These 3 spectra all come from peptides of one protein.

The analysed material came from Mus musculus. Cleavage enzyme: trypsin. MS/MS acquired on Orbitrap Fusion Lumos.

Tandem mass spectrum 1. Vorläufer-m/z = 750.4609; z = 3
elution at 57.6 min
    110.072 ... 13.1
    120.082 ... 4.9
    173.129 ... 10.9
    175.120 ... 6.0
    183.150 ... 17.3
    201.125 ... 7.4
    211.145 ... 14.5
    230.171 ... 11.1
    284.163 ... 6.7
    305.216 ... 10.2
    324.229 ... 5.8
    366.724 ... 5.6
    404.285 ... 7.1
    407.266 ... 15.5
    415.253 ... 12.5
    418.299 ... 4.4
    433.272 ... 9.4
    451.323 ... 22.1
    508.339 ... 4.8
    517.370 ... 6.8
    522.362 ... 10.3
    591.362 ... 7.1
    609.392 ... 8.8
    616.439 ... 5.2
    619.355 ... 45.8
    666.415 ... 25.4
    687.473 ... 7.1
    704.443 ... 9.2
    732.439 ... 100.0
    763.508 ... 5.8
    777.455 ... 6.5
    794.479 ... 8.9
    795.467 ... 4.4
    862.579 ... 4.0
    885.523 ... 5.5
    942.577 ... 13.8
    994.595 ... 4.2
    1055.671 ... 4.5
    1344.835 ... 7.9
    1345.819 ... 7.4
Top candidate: [+304.2071]-GAWIPILTVTVQGSAK[+304.2071]
Probability correct: 0.99
Fragment matches:
TV-CO internal: 173.13
IP-CO internal: 183.15
TV internal: 201.13
IP internal: 211.15
intact tag: 305.22
IPI internal: 324.23
b2: 433.27
y1: 451.32
y2: 522.36
a3: 591.36
y3: 609.39
b3: 619.36
y4: 666.42
a4: 704.44
b4: 732.44
y5-NH3: 777.46
y5: 794.48
b6: 942.58
y7: 994.60
b7: 1055.67

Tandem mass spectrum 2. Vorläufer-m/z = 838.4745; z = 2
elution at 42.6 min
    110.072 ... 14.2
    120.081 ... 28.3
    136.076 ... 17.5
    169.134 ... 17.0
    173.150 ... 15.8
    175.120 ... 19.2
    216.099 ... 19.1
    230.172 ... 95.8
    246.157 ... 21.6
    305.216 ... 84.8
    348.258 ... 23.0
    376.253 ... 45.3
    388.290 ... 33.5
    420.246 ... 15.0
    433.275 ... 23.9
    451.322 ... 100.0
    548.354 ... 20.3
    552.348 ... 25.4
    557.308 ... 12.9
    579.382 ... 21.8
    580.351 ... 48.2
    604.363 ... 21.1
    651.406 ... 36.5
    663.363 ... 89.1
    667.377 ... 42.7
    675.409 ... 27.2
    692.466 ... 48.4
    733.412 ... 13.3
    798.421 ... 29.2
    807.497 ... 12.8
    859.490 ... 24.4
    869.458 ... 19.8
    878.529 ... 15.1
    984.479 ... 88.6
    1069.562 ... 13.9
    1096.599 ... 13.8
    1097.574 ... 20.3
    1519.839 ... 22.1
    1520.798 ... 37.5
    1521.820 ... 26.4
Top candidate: [+304.2071]-AGFSMADLQK[+304.2071]
Probability correct: 0.99
Fragment matches:
Imm-F: 120.08
intact tag: 305.22
a1: 348.26
b1: 376.25
b2: 433.28
y1: 451.32
a3: 552.35
y2: 579.38
b3: 580.35
b4: 667.38
y3: 692.47
b5: 798.42
y4: 807.50
b6: 869.46
y5: 878.53
b7: 984.48
y7: 1096.60
b8: 1097.57

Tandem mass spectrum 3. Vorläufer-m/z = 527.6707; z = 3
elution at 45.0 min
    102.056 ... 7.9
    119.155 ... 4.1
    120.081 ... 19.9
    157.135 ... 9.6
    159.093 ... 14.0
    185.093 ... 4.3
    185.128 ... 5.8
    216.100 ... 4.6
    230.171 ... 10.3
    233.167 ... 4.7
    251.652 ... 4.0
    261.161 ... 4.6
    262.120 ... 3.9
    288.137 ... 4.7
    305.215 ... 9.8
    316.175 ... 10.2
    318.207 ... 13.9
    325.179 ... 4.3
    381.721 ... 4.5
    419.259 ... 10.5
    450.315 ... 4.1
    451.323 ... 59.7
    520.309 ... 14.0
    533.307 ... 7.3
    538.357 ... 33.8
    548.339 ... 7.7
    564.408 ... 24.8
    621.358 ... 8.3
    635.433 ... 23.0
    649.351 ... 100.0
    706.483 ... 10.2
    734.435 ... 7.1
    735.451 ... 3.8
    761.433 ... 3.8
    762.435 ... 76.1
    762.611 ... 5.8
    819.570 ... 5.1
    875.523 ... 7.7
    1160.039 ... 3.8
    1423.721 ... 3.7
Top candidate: [+304.2071]-NTEILAALK[+304.2071]
Probability correct: 0.99
Fragment matches:
Imm-E: 102.06
LA-CO internal: 157.14
LA internal: 185.13
intact tag: 305.22
b1: 419.26
y1: 451.32
b2: 520.31
y2: 564.41
a3: 621.36
b3: 649.35
y4: 706.48
b4: 762.44
y5: 819.57
b5: 875.52

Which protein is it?
Protein MON2 homolog (Mon2, Q80TL7).